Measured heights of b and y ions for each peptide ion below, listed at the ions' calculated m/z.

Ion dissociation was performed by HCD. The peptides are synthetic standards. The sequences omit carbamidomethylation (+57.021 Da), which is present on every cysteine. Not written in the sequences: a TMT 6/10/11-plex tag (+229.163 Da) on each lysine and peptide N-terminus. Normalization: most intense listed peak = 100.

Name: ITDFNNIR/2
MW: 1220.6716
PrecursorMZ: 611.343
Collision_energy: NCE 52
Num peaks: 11
175.1190 79 y1
288.2030 13 y2
343.2543 39 b1
402.2459 5 y3
444.3019 12 b2
516.2889 4 y4
559.3289 100 b3
663.3573 14 y5
706.3973 10 b4
778.3842 1 y6
820.4402 5 b5

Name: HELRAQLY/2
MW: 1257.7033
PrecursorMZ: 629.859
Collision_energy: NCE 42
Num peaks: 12
182.0812 34 y1
295.1652 15 y2
367.2291 56 b1
383.2321 51 b4 2+
418.7506 24 b5 2+
482.7799 48 b6 2+
496.2717 100 b2
609.3558 33 b3
650.3621 14 y5
763.4461 72 y6
836.4940 17 b5
892.4887 43 y7

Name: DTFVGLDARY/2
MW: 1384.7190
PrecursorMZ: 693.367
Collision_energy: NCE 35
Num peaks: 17
182.0812 3 y1
338.1823 3 y2
345.1971 20 b1
409.2194 100 y3
446.2448 12 b2
524.2463 1 y4
593.3132 24 b3
602.8298 6 b9 2+
692.3817 18 b4
694.3519 6 y6
749.4031 19 b5
793.4203 3 y7
862.4872 6 b6
940.4887 4 y8
977.5141 35 b7
1041.5364 9 y9
1048.5513 2 b8

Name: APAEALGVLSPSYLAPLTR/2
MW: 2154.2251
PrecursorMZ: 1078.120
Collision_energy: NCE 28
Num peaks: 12
301.2073 100 b1
598.3398 25 b4
669.3769 25 b5
782.4610 25 b6
928.0198 25 y18 2+
938.5508 25 b8
1017.5728 50 y9
1051.6349 25 b9
1104.6047 50 y10
1138.6670 25 b10
1217.6888 50 y11
1373.7787 25 y13

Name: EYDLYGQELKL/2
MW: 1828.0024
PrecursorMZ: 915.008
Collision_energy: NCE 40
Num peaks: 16
359.2128 34 b1
489.3598 27 y2
522.2761 10 b2
602.4438 14 y3
637.3031 100 b3
731.4865 8 y4
750.3871 29 b4
849.4612 3 b10 2+
913.4504 18 b5
916.5665 13 y6
970.4719 11 b6
1079.6299 14 y7
1098.5305 13 b7
1192.7139 8 y8
1227.5731 14 b8
1340.6571 6 b9

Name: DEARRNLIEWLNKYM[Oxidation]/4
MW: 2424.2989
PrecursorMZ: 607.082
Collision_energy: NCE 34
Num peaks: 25
166.0532 38 y1
324.5122 6 b6 3+
329.1166 26 y2
345.1971 38 b1
362.2069 6 b7 3+
399.9016 9 b8 3+
442.9158 100 b9 3+
457.2544 3 y5 2+
474.2397 38 b2
486.2646 3 b6 2+
504.9422 53 b10 3+
542.6369 47 b11 3+
542.8067 6 b7 2+
580.6512 44 b12 3+
599.3487 6 b8 2+
651.3628 21 y13 3+
663.8700 71 b9 2+
686.3745 15 y3
699.7372 65 b13 3+
754.0916 21 b14 3+
756.9097 32 b10 2+
784.9208 9 y10 2+
800.4174 26 y4
813.4517 9 b11 2+
870.4731 9 b12 2+

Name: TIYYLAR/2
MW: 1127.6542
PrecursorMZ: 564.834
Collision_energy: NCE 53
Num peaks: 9
175.1190 80 y1
246.1561 11 y2
331.2179 91 b1
359.2401 6 y3
444.3019 100 b2
522.3035 4 y4
607.3653 60 b3
685.3668 3 y5
770.4286 7 b4

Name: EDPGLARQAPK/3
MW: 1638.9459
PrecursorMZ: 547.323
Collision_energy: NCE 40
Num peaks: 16
237.1679 4 y2 2+
359.2128 10 b1
376.2757 8 y1
414.7663 1 y5 2+
473.3285 29 y2
474.2397 76 b2
484.7718 4 b7 2+
535.3376 2 y8 2+
544.3656 8 y3
548.8011 2 b8 2+
583.8640 100 y9 2+
628.3140 12 b4
641.3774 2 y10 2+
672.4242 5 y4
741.3980 13 b5
812.4351 3 b6

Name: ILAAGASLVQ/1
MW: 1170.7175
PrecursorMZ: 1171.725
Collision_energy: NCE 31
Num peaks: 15
147.0764 3 y1
246.1448 4 y2
343.2543 52 b1
446.2609 1 y4
456.3383 64 b2
527.3754 83 b3
598.4125 68 b4
645.3566 2 y7
655.4340 56 b5
716.3937 1 y8
726.4711 71 b6
813.5032 100 b7
829.4778 2 y9
926.5872 60 b8
1025.6556 68 b9

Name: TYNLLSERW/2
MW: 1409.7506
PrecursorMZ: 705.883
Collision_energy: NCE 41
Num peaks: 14
205.0972 14 y1
331.2179 31 b1
361.1983 21 y2
494.2812 23 b2
603.8376 10 b8 2+
608.3242 100 b3
690.3569 9 y5
721.4082 69 b4
803.4410 9 y6
834.4922 27 b5
917.4839 8 y7
921.5243 13 b6
1050.5669 18 b7
1080.5472 14 y8

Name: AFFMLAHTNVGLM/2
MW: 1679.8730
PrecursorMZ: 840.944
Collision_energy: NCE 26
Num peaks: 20
301.2073 3 b1
320.1638 1 y3
419.2323 2 y4
448.2757 2 b2
524.2860 8 b7 2+
533.2752 5 y5
574.8098 16 b8 2+
595.3442 2 b3
631.8313 45 b9 2+
634.3229 5 y6
681.3655 97 b10 2+
709.8762 72 b11 2+
726.3846 3 b4
766.4183 100 b12 2+
771.3818 6 y7
839.4687 8 b5
842.4189 3 y8
910.5058 12 b6
1047.5647 7 b7
1148.6124 4 b8

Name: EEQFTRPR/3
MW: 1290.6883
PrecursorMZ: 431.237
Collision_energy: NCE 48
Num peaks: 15
136.5895 1 y2 2+
175.1190 90 y1
214.6400 3 y3 2+
265.1639 3 y4 2+
272.1717 91 y2
338.6981 4 y5 2+
359.2128 100 b1
402.7274 5 y6 2+
428.2728 2 y3
467.2487 6 y7 2+
488.2554 86 b2
529.3205 5 y4
616.3140 24 b3
676.3889 4 y5
763.3824 3 b4

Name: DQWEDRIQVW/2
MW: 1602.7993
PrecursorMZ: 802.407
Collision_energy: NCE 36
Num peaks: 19
205.0972 33 y1
304.1656 12 y2
345.1971 92 b1
473.2557 58 b2
530.2565 47 b6 2+
586.7985 12 b7 2+
650.8278 76 b8 2+
659.3350 49 b3
700.3620 21 b9 2+
701.4093 100 y5
788.3776 78 b4
816.4363 46 y6
903.4046 93 b5
945.4789 17 y7
1059.5057 6 b6
1131.5582 28 y8
1172.5897 6 b7
1259.6167 67 y9
1300.6483 5 b8

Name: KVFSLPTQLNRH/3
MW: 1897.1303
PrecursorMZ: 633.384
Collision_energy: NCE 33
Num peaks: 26
156.0768 100 y1
294.2177 18 b1 2+
312.1779 3 y2
343.7519 24 b2 2+
417.2861 36 b3 2+
426.2208 3 y3
433.2356 20 y7 2+
460.8021 87 b4 2+
517.3442 54 b5 2+
539.3049 5 y4
565.8705 5 b6 2+
587.4281 8 b1
616.3943 11 b7 2+
667.3634 8 y5
680.4236 18 b8 2+
686.4965 3 b2
736.9657 4 b9 2+
768.4111 11 y6
793.9872 8 b10 2+
833.5649 4 b3
865.4639 47 y7
920.5970 9 b4
1033.6810 9 b5
1065.5800 9 y9
1212.6484 7 y10
1311.7168 4 y11